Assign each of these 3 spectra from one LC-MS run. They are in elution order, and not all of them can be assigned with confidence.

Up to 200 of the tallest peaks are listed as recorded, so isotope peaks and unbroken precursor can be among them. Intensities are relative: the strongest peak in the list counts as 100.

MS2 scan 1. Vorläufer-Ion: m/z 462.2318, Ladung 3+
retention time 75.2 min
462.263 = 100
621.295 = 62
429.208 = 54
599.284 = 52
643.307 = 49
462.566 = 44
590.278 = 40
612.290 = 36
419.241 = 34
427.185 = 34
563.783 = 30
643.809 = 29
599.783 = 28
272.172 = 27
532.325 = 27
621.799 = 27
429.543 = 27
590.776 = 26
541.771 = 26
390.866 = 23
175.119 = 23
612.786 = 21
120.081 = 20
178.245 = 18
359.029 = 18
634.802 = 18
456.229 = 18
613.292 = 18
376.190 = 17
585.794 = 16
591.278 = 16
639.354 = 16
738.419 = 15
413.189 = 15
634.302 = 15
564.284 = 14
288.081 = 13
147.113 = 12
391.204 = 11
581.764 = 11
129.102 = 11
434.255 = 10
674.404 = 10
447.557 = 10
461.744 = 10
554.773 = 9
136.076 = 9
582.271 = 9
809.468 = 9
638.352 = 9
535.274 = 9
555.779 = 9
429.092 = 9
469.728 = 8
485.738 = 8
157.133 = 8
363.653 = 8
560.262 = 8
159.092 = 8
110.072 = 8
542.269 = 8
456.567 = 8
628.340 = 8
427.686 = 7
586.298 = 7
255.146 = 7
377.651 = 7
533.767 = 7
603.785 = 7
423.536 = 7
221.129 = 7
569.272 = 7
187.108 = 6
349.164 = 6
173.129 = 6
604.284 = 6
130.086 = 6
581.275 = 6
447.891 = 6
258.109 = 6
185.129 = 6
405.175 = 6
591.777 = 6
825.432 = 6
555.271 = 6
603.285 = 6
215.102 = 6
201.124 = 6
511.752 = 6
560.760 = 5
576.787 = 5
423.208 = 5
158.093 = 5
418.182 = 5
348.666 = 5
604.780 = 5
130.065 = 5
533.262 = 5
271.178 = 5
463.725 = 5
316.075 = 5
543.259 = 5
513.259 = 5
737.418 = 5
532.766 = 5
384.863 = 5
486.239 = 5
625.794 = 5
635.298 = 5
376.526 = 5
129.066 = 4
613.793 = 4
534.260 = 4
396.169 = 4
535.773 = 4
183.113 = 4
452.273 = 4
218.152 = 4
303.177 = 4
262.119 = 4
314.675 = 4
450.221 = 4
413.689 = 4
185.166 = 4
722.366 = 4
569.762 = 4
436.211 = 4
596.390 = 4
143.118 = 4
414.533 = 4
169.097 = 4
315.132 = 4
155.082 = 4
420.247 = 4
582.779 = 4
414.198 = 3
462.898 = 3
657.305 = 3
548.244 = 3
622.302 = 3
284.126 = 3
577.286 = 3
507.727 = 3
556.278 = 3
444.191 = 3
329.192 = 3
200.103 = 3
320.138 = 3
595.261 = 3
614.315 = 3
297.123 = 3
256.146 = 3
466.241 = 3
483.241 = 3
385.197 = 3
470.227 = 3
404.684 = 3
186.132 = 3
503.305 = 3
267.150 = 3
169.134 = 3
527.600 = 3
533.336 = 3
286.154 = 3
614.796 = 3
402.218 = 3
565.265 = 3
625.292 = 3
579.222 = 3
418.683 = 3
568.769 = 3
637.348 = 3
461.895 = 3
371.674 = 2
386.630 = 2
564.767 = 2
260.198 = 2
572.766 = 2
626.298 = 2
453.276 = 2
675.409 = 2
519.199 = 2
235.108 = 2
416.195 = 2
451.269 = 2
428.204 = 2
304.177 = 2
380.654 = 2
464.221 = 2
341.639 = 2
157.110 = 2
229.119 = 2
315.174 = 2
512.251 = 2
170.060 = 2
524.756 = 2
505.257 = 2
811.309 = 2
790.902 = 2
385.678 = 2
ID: VDTVVTAEIFPR, carrying a calcium ion in place of two protons (+37.947 Da) at an undetermined site (strong, 90%)
Fragment annotation: 175.119 (y(1)+), 272.172 (y(2)+), 419.241 (y(3)+), 532.325 (y(4)+), 385.678 (y(6)++), 485.738 (y(8)++), 535.274 (y(9)++), 585.794 (y(10)++), 390.866 (y(10)+++), 643.307 (y(11)++), 429.208 (y(11)+++), 215.102 (b(2)+), 157.110 (y(1)-H2O+), 158.093 (y(1)-NH3+), 255.146 (y(2)-NH3+), 402.218 (y(3)-NH3+), 576.787 (y(10)-H2O++), 634.302 (y(11)-H2O++), 634.802 (y(11)-NH3++), 187.108 (a(2)+), 456.229 (p-H2O+++), 120.081 (F immonium), 391.204 (y(10)+++ iso1), 420.247 (y(3)+ iso1), 429.543 (y(11)+++ iso1), 456.567 (p-H2O+++ iso1), 486.239 (y(8)++ iso1), 535.773 (y(9)++ iso1), 577.286 (y(10)-H2O++ iso1), 586.298 (y(10)++ iso1), 635.298 (y(11)-NH3++ iso1), 643.809 (y(11)++ iso1)

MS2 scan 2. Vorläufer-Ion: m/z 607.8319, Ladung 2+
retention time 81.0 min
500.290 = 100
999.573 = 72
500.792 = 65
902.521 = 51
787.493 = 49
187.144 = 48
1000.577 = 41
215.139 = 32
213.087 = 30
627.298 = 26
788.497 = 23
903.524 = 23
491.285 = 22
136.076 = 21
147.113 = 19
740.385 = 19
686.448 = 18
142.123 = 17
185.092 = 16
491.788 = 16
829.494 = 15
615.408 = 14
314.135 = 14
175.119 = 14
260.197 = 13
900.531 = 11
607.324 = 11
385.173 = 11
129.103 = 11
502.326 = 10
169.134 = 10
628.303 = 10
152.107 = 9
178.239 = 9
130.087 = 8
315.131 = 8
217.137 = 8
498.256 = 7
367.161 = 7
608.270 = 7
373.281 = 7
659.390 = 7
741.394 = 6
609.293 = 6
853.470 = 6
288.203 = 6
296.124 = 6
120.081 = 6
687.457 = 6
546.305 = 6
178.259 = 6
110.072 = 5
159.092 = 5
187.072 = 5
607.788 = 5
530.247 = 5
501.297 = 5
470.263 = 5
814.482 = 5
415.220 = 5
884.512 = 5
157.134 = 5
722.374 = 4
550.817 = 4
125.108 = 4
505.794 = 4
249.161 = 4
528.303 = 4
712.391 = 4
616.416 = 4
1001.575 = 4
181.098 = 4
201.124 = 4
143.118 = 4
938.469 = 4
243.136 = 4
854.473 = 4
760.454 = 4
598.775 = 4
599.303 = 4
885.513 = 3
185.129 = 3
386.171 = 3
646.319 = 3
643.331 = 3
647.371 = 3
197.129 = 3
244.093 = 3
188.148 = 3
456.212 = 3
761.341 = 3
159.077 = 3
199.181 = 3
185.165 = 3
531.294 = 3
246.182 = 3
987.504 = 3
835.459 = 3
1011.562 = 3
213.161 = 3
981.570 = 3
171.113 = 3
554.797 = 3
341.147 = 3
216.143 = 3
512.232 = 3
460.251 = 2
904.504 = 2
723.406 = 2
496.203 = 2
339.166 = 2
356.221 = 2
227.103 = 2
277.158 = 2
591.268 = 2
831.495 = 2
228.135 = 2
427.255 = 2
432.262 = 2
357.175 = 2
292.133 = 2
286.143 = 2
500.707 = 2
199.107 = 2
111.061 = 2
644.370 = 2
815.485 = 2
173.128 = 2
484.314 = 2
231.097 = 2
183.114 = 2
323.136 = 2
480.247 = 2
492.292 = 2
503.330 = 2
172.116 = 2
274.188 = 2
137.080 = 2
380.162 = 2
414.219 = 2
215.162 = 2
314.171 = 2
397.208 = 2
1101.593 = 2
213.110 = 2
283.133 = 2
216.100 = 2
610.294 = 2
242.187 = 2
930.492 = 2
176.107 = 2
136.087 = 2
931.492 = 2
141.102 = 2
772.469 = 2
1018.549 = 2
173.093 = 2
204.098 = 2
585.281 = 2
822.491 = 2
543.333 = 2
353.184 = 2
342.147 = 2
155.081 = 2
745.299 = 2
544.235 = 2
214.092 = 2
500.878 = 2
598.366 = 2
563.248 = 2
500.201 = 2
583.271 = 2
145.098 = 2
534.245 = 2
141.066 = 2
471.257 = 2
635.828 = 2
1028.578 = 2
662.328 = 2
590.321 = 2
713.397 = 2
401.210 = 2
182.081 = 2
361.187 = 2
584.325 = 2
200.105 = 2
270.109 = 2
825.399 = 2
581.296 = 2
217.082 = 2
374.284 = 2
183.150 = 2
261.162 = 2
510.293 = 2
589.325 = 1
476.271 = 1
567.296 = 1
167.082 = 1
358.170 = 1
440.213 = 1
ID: ADQAGLLNWVK (strong, 90%)
Fragment annotation: 147.113 (y(1)+), 246.182 (y(2)+), 432.262 (y(3)+), 546.305 (y(4)+), 659.390 (y(5)+), 772.469 (y(6)+), 829.494 (y(7)+), 900.531 (y(8)+), 187.072 (b(2)+), 315.131 (b(3)+), 386.171 (b(4)+), 129.103 (y(1)-H2O+), 130.087 (y(1)-NH3+), 1011.562 (y(9)-NH3+), 159.077 (a(2)+), 159.092 (W immonium)

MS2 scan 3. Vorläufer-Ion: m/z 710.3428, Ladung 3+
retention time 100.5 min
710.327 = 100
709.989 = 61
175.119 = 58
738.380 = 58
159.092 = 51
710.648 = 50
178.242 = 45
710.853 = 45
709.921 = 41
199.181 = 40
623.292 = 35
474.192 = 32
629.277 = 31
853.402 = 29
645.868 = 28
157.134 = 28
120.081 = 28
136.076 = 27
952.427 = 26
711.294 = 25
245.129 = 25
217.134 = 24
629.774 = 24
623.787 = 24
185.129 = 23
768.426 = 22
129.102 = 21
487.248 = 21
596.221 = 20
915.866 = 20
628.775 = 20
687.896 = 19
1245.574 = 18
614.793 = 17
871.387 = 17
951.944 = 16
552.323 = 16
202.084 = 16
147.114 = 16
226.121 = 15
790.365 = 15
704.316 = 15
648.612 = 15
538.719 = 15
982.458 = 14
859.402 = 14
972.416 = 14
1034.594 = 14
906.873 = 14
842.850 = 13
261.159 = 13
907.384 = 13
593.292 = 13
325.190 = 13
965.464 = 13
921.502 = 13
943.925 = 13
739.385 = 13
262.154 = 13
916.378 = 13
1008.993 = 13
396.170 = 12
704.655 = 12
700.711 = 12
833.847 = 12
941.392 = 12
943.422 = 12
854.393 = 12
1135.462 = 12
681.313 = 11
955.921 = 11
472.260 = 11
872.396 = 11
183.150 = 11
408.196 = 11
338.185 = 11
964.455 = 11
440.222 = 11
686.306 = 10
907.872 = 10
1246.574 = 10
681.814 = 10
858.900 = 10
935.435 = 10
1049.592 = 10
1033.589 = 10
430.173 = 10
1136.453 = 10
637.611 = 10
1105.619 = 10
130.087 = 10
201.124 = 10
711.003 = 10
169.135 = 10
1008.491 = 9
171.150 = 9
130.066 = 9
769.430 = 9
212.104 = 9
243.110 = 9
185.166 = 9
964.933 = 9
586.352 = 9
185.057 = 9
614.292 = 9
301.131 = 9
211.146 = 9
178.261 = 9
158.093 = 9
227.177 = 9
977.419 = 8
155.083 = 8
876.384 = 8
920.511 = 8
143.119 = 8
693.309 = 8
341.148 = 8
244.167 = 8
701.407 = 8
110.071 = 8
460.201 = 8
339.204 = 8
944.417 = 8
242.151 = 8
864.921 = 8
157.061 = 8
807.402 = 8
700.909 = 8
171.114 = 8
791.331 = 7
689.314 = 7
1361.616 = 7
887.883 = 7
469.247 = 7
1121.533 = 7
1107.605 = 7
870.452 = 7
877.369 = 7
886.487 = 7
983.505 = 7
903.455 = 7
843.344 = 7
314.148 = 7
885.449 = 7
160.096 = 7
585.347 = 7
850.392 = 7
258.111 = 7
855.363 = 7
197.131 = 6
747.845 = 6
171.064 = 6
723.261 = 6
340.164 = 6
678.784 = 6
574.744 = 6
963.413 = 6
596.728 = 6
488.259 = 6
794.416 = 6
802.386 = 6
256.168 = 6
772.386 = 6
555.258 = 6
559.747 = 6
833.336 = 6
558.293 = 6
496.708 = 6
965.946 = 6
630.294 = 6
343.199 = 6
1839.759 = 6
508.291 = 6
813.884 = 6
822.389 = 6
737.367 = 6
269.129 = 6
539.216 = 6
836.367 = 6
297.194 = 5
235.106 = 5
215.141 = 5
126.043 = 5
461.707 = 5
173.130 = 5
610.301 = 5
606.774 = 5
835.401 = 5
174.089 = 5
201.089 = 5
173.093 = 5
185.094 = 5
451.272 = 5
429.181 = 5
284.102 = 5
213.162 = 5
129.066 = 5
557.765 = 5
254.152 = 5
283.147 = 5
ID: ILWNEIDPQVDPLAPENK + a calcium ion in place of two protons (+37.947 Da) (site open) (weak, 40%)
Fragment annotation: 147.114 (y(1)+), 261.159 (y(2)+), 487.248 (y(4)+), 558.293 (y(5)+), 768.426 (y(7)+), 1245.574 (y(11)+), 623.292 (y(11)++), 737.367 (y(13)++), 858.900 (y(15)++), 951.944 (y(16)++), 1008.491 (y(17)++), 227.177 (b(2)+), 1361.616 (b(11)+), 129.102 (y(1)-H2O+), 130.087 (y(1)-NH3+), 469.247 (y(4)-H2O+), 614.292 (y(11)-H2O++), 614.793 (y(11)-NH3++), 850.392 (y(15)-NH3++), 943.422 (y(16)-NH3++), 199.181 (a(2)+), 159.092 (W immonium), 160.096 (W immonium iso1), 623.787 (y(11)++ iso1), 769.430 (y(7)+ iso1), 859.402 (y(15)++ iso1), 943.925 (y(16)-NH3++ iso1), 1008.993 (y(17)++ iso1), 1246.574 (y(11)+ iso1)

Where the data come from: Sample species: Moorella thermoacetica ATCC 39073. Recorded for this sample: strain: ATCC 39073. Digested with trypsin. Peptides were fragmented with HCD and the spectra were recorded on Orbitrap Fusion Lumos.